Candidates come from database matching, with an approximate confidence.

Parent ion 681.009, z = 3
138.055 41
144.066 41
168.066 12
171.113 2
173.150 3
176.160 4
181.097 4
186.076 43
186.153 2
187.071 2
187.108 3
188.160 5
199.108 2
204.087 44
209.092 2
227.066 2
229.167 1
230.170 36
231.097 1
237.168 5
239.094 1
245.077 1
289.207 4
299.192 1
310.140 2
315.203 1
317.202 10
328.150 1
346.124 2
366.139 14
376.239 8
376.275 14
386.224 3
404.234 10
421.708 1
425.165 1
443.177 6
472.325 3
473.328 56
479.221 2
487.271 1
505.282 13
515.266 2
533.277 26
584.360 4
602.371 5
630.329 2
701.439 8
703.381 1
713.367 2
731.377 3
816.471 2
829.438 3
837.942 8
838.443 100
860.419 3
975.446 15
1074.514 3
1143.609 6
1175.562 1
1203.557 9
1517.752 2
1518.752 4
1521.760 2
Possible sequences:
#1 [TMT6plex]-SSEPTEDVEPK[TMT6plex] + O-linked sugar of composition HexNAc1Hex1 (+365.132 Da) (site open) [probable, 90%]
Precursor neutral mass: 2040.005 Da
Peak annotations:
- 838.443: Y0(2+)
- 473.328: y2
- 204.087: HexNAc oxonium
- 186.076: HexNAc-H2O oxonium
- 144.066: HexNAc fragment oxonium
- 138.055: HexNAc fragment oxonium
- 230.170: tag ion
- 533.277: b3
- 975.446: b7
- 366.139: HexHexNAc oxonium
- 376.275: y1
- 505.282: a3
- 168.066: HexNAc-2H2O oxonium
- 404.234: b2
- 317.202: b1
- 1203.557: b9
- 701.439: y4
- 376.239: a2
- 1143.609: y8
- 443.177: PTED internal
- 602.371: y3
- 237.168: y2(2+)
- 584.360: y3-H2O
- 289.207: a1
- 181.097: PT-H2O internal
- 860.419: b6
- 386.224: b2-H2O
- 1074.514: b8
- 731.377: b5
- 199.108: PT internal
- 515.266: b3-H2O
- 816.471: y5
- 713.367: b5-H2O
- 171.113: PT-CO internal
- 346.124: TED internal
- 227.066: ED-H2O internal
- 310.140: EPT-H2O internal
- 630.329: b4
- 245.077: ED internal
- 231.097: TE internal
- 1175.562: a9
- 703.381: a5
- 328.150: EPT internal

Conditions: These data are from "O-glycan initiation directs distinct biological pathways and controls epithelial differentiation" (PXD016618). The biological material was derived from Homo sapiens. Reduction, alkylation, tryptic digestion, neuraminidase desialylation, TMT10plex labelling of wild type and GALNT1/2/3 knockout clones, Jacalin lectin weak affinity enrichment, high pH fractionation; nanoLC on Orbitrap Fusion with HCD/ETD fragmentation. The protein sample was treated with trypsin for digestion.